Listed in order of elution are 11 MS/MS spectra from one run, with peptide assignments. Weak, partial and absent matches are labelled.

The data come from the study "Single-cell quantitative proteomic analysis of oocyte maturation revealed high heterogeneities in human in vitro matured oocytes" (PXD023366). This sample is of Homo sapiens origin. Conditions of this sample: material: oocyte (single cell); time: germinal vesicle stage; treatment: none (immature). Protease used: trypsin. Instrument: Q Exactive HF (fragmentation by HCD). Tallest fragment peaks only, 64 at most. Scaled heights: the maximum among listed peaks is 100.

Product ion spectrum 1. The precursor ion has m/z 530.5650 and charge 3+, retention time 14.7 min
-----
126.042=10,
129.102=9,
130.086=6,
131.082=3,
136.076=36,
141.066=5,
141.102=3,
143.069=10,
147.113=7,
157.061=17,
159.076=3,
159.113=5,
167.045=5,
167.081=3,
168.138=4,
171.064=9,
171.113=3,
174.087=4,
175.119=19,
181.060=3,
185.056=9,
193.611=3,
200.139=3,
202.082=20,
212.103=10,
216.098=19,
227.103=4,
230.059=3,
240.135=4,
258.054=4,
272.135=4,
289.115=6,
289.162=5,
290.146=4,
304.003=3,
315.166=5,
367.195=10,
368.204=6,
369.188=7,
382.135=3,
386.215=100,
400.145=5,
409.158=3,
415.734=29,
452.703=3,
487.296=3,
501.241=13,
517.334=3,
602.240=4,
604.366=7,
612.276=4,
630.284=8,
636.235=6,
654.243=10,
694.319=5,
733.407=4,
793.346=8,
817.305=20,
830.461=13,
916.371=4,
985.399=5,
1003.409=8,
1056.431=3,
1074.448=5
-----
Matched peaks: 175.12 (y1 +R) | 289.16 (y2 +N) | 386.22 (y3 +P) | 193.61 (y3 2+) | 501.24 (y4 +D) | 654.24 (y5 +E[Cation:Al]) | 817.31 (y6 +Y) | 409.16 (y6 2+) | 916.37 (y7 +V) | 1003.41 (y8 +S) | 1074.45 (y9 +A) | 202.08 (b2 +SN) | 289.12 (b3 +S) | 272.14 (y2-NH3) | 368.20 (y3-H2O) | 369.19 (y3-NH3) | 636.24 (y5-H2O) | 985.40 (y8-H2O) | 1056.43 (y9-H2O) | 185.06 (b2-NH3) | 400.15 (b4-NH3) | 174.09 (a2) | 131.08 (AS-CO internal) | 141.07 (AS-H2O internal) | 159.08 (AS internal) | 171.11 (VA internal) | 212.10 (PN internal) | 216.10 (SQ internal) | 315.17 (SQV internal) | 136.08 (Y immonium)
Possible identities:
- SNSQVASVYEDPNR, carrying an aluminium ion in place of three protons (+23.958 Da) at an undetermined site, 0.90

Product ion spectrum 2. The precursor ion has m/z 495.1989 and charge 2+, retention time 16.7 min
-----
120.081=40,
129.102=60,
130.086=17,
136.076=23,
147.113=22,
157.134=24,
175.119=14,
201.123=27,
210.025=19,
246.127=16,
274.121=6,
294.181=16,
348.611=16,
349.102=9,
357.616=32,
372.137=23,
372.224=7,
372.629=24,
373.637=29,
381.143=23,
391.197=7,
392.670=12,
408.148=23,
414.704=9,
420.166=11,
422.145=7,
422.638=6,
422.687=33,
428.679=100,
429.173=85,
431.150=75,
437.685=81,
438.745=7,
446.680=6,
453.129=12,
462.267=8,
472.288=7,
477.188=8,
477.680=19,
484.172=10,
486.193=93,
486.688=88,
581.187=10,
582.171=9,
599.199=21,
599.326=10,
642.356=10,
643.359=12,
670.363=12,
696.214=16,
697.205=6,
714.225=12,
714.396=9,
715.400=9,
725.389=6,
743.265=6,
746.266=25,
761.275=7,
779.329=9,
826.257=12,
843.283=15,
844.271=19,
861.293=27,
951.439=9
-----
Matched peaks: 147.11 (y1 +K) | 294.18 (y2 +F) | 761.28 (y6) | 381.14 (y6 2+) | 437.69 (y7 2+ +L) | 453.13 (b4) | 582.17 (b5 +E) | 696.21 (b6 +N) | 843.28 (b7 +F) | 129.10 (y1-H2O) | 130.09 (y1-NH3) | 391.20 (y3-NH3) | 743.27 (y6-H2O) | 372.14 (y6-H2O 2+) | 372.63 (y6-NH3 2+) | 428.68 (y7-H2O 2+) | 429.17 (y7-NH3 2+) | 826.26 (b7-NH3) | 201.12 (a2) | 486.19 (precursor-H2O 2+) | 486.69 (precursor-NH3 2+) | 120.08 (F immonium)
Possible identities:
- DLGEENFK, carrying a calcium ion in place of two protons (+37.947 Da) at an undetermined site, 0.90

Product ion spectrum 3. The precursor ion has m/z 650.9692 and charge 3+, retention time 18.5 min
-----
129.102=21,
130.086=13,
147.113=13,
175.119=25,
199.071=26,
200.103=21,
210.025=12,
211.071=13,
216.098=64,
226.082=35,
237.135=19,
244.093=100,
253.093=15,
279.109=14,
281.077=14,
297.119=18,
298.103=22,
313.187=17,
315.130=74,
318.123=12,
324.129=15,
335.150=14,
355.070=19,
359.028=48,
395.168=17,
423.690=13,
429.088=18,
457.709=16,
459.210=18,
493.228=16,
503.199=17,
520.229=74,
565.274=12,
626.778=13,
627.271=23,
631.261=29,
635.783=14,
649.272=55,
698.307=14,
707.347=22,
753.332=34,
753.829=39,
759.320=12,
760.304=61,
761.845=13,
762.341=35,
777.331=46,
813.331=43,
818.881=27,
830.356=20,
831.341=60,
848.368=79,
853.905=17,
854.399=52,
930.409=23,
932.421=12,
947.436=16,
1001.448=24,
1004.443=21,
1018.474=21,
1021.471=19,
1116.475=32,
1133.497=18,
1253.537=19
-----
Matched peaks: none
Possible identities: unknown

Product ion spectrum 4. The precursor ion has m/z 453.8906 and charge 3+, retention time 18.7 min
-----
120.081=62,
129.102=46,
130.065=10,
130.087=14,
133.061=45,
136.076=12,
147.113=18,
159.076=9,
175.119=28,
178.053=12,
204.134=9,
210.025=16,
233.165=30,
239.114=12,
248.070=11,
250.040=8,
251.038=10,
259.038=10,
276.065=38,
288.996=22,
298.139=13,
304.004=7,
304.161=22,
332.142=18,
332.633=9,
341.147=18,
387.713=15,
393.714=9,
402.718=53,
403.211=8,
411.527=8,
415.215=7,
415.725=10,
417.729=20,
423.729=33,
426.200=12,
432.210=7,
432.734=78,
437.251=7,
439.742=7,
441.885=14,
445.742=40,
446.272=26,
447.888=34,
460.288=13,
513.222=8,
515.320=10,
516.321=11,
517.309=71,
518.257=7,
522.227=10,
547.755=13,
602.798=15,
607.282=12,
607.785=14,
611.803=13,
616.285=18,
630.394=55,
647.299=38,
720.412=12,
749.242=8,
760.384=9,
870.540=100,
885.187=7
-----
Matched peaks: 147.11 (y1 +K) | 204.13 (y2 +G) | 341.15 (y7 2+) | 611.80 (y12 2+) | 239.11 (b2 +HT) | 437.25 (b4 +VV) | 522.23 (b10 2+) | 607.28 (b12 2+ +IG) | 129.10 (y1-H2O) | 130.09 (y1-NH3) | 332.14 (y7-H2O 2+) | 332.63 (y7-NH3 2+) | 602.80 (y12-H2O 2+) | 513.22 (b10-H2O 2+) | 447.89 (precursor-H2O 3+) | 607.79 (b12 2+ iso1)
Possible identities:
- HTVVLEGPDGIGK + a calcium ion in place of two protons (+37.947 Da) (site open), 0.40

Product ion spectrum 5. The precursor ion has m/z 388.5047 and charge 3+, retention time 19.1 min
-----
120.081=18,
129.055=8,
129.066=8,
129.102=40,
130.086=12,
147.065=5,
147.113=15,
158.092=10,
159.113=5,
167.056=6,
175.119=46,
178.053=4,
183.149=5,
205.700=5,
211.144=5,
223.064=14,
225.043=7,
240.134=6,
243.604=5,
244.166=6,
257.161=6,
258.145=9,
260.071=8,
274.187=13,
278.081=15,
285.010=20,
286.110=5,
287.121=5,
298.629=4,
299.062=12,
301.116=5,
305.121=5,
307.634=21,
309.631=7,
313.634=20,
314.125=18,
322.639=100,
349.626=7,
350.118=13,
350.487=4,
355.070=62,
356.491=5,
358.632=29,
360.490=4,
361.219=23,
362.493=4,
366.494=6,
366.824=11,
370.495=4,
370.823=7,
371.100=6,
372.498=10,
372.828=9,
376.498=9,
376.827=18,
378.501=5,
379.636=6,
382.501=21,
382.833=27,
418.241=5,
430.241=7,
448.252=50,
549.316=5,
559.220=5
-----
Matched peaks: 175.12 (y1 +R) | 274.19 (y2 +V) | 361.22 (y3 +S) | 448.25 (y4 +S) | 301.12 (y5 2+ +D[Cation:Ca]) | 158.09 (y1-NH3) | 257.16 (y2-NH3) | 430.24 (y4-H2O) | 382.50 (precursor-H2O 3+) | 382.83 (precursor-NH3 3+) | 120.08 (F immonium)
Possible identities:
- QSFLSDSSVR, carrying a calcium ion in place of two protons (+37.947 Da) at an undetermined site, 0.90

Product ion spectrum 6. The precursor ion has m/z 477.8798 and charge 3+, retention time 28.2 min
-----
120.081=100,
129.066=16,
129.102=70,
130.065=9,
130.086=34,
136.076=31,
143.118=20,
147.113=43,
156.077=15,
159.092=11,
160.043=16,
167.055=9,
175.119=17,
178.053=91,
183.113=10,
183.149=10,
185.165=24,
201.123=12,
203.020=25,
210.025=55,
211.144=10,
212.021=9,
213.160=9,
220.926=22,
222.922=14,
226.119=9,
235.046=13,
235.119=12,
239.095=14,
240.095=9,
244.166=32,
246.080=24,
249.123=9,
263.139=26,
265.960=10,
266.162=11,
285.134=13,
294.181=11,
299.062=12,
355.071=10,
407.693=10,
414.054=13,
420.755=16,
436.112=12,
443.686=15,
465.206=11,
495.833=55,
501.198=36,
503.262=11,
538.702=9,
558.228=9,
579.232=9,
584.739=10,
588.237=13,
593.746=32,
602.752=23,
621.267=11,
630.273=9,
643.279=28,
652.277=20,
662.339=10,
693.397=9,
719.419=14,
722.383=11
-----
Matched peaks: none
Possible identities: no peptide assigned

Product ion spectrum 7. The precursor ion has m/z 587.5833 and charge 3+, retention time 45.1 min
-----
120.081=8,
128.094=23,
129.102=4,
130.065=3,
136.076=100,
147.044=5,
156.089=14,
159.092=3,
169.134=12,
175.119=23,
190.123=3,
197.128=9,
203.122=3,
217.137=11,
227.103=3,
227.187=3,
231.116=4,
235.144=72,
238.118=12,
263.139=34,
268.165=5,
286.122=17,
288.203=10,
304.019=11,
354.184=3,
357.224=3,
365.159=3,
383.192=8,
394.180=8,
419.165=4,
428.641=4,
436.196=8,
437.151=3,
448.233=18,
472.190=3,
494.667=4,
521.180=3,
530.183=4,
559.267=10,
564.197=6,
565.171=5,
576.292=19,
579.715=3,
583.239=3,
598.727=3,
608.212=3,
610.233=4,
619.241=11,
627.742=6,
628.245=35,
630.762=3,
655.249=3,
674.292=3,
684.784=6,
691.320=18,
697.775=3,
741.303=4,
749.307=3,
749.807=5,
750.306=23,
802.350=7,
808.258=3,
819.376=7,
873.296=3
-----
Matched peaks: 175.12 (y1 +R) | 288.20 (y2 +I) | 448.23 (y3 +C[Carbamidomethyl]) | 576.29 (y4 +Q) | 691.32 (y5 +D) | 819.38 (y6 +Q) | 627.74 (y10 2+) | 749.81 (y12 2+ +ML) | 263.14 (b2 +YV) | 394.18 (b3 +M) | 559.27 (y4-NH3) | 674.29 (y5-NH3) | 802.35 (y6-NH3) | 235.14 (a2) | 169.13 (PV-CO internal) | 197.13 (PV internal) | 203.12 (VM-CO internal) | 231.12 (VM internal) | 268.17 (PVA internal) | 136.08 (Y immonium)
Possible identities:
- YVMLPVADQDQC[Carbamidomethyl]IR + an iron(III) ion in place of three protons (+52.911 Da) (site open), 0.90

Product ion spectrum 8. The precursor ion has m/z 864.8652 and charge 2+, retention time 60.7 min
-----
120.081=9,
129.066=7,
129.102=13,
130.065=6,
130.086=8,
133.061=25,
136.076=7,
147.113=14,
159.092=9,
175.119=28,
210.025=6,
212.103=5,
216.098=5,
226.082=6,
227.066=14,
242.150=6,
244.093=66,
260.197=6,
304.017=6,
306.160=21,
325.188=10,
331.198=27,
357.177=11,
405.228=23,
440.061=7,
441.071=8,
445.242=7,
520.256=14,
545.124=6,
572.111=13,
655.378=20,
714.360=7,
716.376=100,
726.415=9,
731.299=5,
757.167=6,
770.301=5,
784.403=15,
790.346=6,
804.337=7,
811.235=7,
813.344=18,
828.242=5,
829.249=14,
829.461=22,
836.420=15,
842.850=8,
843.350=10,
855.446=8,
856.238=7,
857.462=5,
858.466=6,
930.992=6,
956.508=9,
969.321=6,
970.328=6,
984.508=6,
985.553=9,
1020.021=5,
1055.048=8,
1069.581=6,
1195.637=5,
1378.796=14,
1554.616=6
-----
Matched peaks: 175.12 (y1 +R) | 306.16 (y2 +M) | 405.23 (y3 +V) | 520.26 (y4 +D) | 716.38 (y6 +PV) | 829.46 (y7 +I) | 129.07 (b2 +GA) | 440.06 (b4 +EE[Cation:Fe]) | 1554.62 (b14)
Possible identities:
- GAEEMETVIPVDVMR plus an iron(III) ion in place of three protons (+52.911 Da), site not determined, 0.90

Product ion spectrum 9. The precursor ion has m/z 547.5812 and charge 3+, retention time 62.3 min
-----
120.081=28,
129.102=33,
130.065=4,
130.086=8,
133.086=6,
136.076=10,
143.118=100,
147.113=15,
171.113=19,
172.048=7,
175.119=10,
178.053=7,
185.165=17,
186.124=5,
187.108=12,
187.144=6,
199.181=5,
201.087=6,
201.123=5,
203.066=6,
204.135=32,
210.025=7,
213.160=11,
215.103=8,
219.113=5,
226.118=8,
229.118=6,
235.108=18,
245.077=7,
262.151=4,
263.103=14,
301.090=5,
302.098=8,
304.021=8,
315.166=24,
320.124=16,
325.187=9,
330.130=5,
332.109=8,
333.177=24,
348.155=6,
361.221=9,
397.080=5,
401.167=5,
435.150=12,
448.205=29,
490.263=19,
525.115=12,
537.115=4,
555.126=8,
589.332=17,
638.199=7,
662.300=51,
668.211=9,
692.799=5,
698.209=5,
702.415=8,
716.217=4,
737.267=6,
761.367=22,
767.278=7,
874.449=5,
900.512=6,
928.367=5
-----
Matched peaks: 147.11 (y1 +K) | 204.14 (y2 +G) | 333.18 (y3 +E) | 448.21 (y4 +D) | 662.30 (y6 +DV) | 761.37 (y7 +V) | 874.45 (y8 +L) | 171.11 (b2 +GL) | 555.13 (b5 +SDE[Cation:Fe]) | 668.21 (b6 +L) | 767.28 (b7 +V) | 129.10 (y1-H2O) | 130.09 (y1-NH3) | 186.12 (y2-H2O) | 187.11 (y2-NH3) | 315.17 (y3-H2O) | 537.12 (b5-H2O) | 143.12 (a2) | 185.17 (LV-CO internal) | 201.12 (LS internal) | 203.07 (SD internal) | 213.16 (LV internal) | 215.10 (VD internal) | 245.08 (DE internal) | 302.10 (DEG internal) | 330.13 (DVD internal) | 401.17 (VDEG internal)
Possible identities:
- GLSDELVLVDVDEGK plus an iron(III) ion in place of three protons (+52.911 Da), site not determined, 0.90

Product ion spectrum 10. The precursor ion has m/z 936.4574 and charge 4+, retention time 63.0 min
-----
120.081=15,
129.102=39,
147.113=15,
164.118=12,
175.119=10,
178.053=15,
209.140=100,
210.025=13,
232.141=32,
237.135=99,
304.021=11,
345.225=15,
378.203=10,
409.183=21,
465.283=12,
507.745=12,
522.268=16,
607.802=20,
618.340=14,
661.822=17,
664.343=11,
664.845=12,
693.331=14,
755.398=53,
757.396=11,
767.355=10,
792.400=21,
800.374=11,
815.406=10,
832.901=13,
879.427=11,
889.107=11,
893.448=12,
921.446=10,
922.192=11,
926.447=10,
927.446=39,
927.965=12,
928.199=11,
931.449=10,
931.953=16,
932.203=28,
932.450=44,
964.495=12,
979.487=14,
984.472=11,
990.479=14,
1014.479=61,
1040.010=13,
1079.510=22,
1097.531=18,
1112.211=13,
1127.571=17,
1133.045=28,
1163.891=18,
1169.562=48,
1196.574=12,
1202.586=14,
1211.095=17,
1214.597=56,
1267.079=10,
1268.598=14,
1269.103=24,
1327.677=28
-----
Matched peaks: none
Possible identities: unknown

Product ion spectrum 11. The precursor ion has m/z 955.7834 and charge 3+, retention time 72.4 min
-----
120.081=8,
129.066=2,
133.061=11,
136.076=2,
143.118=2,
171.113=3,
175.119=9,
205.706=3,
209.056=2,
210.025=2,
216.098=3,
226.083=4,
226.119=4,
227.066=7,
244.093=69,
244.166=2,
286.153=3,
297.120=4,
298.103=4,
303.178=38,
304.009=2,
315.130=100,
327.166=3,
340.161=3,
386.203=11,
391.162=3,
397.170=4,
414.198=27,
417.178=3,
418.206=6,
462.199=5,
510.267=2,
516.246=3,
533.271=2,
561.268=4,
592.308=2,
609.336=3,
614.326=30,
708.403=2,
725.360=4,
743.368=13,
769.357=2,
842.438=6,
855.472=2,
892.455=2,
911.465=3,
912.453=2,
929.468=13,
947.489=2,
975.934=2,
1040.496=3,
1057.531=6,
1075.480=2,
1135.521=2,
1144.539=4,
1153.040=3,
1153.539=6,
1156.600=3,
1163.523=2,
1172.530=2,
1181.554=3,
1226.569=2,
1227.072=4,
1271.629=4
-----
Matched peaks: 175.12 (y1 +R) | 303.18 (y2 +Q) | 418.21 (y3 +D) | 614.33 (y5 +PV) | 743.37 (y6 +E) | 842.44 (y7 +V) | 929.47 (y8 +S) | 1057.53 (y9 +Q) | 1156.60 (y10 +V) | 1153.04 (y21 2+) | 1226.57 (y22 2+ +F) | 244.09 (b2 +DQ) | 315.13 (b3 +A) | 414.20 (b4 +V) | 561.27 (b5 +F) | 286.15 (y2-NH3) | 725.36 (y6-H2O) | 911.47 (y8-H2O) | 226.08 (b2-H2O) | 227.07 (b2-NH3) | 297.12 (b3-H2O) | 298.10 (b3-NH3) | 397.17 (b4-NH3) | 769.36 (b7-NH3) | 216.10 (a2) | 386.20 (a4) | 533.27 (a5) | 143.12 (AV-CO internal) | 171.11 (AV internal) | 226.12 (PQ internal) | 340.16 (PQN internal) | 510.27 (PQNGL internal) | 609.34 (PQNGLV internal) | 120.08 (F immonium) | 1153.54 (y21 2+ iso1) | 1227.07 (y22 2+ iso1)
Possible identities:
- DQAVFPQNGLVVSSVDVQSVEPVDQR with an iron(III) ion in place of three protons (+52.911 Da) (unlocalised), 0.90